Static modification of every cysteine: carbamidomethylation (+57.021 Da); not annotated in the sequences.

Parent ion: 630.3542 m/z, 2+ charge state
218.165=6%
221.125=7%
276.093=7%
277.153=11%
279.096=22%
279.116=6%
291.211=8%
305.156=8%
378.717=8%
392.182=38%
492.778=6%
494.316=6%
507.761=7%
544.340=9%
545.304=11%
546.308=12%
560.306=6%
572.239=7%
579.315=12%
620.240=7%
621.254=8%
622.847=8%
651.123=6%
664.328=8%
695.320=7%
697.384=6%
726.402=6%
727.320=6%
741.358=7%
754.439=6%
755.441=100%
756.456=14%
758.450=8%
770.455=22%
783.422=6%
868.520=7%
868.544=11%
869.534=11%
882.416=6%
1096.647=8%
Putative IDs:
* YDILPLSPVSR: 99%
Molecular formula: C58H94N14O17
Monoisotopic mass: 1258.6921 Da
Precursor error: +1.4 ppm
Protein: CTD nuclear envelope phosphatase 1 (CTDNEP1, O95476)
Protein positions: 43-53
Organism: Homo sapiens
Residues whose order the peaks leave open: P5-L6, S7-R11
Peaks accounted for: y5 (545.30) | y7 (755.44) | y8 (868.52) | y10 (1096.65) | b2 (279.10) | b3 (392.18) | b6-H2O (697.38)

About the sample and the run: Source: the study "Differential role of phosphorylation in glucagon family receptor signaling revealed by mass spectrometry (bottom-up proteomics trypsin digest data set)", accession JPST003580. The sample material stems from Homo sapiens. Experimental condition: strain: FreeStyle 293-F; material: cells; treatment: biotinylated GCGR agonist; dose: 1 µM; time: 10 min. Digestion of the proteins employed trypsin.